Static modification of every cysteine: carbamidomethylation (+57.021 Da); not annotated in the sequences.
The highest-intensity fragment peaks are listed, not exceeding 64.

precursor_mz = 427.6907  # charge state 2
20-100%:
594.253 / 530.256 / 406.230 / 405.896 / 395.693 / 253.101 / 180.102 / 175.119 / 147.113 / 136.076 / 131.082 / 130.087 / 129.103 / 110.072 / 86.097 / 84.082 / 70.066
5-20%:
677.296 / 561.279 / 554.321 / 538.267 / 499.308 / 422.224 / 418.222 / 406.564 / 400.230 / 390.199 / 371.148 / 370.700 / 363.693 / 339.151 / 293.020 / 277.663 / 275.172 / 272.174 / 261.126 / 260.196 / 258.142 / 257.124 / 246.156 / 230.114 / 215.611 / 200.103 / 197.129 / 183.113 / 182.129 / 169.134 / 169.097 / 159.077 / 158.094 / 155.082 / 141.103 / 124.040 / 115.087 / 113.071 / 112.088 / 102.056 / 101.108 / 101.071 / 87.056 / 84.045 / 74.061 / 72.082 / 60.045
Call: LM[Oxidation]GM[Oxidation]DGAK
Match confidence: near certain
PTMs: oxidation on M2 and oxidation on M4; Formula: C33H59N9O13S2; Monoisotopic mass: 853.3674 Da; Mass error: -0.6 ppm; Protein match: Geranylgeranyl pyrophosphate synthetase, chloroplast (GGPPS1, D7FS52); Protein positions: 99-106; Measured neutral mass: 853.367 Da
Peak identities:
ion	m/z
Imm-K-NH3	84.082
Imm-L/I	86.097
Imm-K	101.108
y1-H2O	129.103
y1-NH3	130.087
y1	147.113
b2-CH4SO	197.129
y3-NH3	258.142
b2	261.126
y3	275.172
y7-CH4SO++	339.151
y7++	371.148
y4	390.199
precursor-CH4SO++	395.693
y6-CH4SO	530.256
y6	594.253
y7-CH4SO	677.296

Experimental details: Species sampled: Ectocarpus siliculosus. The sample: strain: Ec32; material: histones from isolated nuclei; extract: acid-extracted histones, SDS-PAGE gel band, protease digest. Enzyme: trypsin. Acquired on Q Exactive HF-X with HCD.